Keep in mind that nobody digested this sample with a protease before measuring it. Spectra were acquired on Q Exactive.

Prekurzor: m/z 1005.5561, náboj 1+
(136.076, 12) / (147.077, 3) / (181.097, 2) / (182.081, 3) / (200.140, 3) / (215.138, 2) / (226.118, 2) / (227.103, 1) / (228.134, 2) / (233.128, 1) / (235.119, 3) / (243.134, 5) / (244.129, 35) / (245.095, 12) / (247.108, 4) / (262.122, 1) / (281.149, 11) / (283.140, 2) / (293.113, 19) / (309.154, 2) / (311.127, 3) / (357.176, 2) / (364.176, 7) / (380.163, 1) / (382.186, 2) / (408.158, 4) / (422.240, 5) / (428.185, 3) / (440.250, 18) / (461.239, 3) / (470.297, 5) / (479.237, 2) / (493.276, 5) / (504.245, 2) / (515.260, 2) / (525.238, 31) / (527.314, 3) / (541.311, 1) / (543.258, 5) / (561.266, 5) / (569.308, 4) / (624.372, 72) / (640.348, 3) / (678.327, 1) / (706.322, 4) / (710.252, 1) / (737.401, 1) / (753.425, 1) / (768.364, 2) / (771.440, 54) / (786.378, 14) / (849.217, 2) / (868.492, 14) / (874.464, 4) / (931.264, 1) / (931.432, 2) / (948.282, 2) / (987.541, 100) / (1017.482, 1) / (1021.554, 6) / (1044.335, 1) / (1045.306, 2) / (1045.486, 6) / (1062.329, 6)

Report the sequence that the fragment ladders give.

Precursor m/z 1005.5561 at 1+ works out to 1004.549 Da neutral mass.

Beginning at water plus a proton (19.018), read the y ions from the C-terminus:
y(n) 470.297: +451.279 = a gap (residues unknown)
y(n) 527.314: +57.017 = G
y(n) 624.372: +97.058 = P
y(n) 771.440: +147.068 = F
y(n) 868.492: +97.052 = P
Final y -> MH+: 137.06 = H

b ions read from the N-terminal end; the starting point is a proton (1.007):
b2 235.119: +234.112 = a mass that would fit A + Y, or F + S, or H + P
b3 382.186: +147.067 = F
b4 479.237: +97.051 = P
b(n) 874.464: +395.227 = a gap (residues unknown)
Last b ion to whole peptide (MH+, less water): 113.08 = L/I

Between the cleavages of b 874.464 and y 470.297, by the precursor mass: 338.20 = a gap (residues unknown)

These steps get as far as HPFPG[gap 338.20]L, leaving the gaps open. Leu and Ile weigh the same, so both are written L.

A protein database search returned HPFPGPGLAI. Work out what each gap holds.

338.20 = PGLA (calculated 338.195)
Peptide mass: 1004.544 Da (calculated).

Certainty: confident, 99%
Peak labels: y5 (470.297) | y6 +G (527.314) | y7 +P (624.372) | y8 +F (771.440) | y9 +P (868.492) | b2 +HP (235.119) | b3 +F (382.186) | b4 +P (479.237) | b9 (874.464) | parent-H2O (987.541) | int. PGPG (309.154) | int. PGPGL (422.240) | int. PGPGLA (493.276)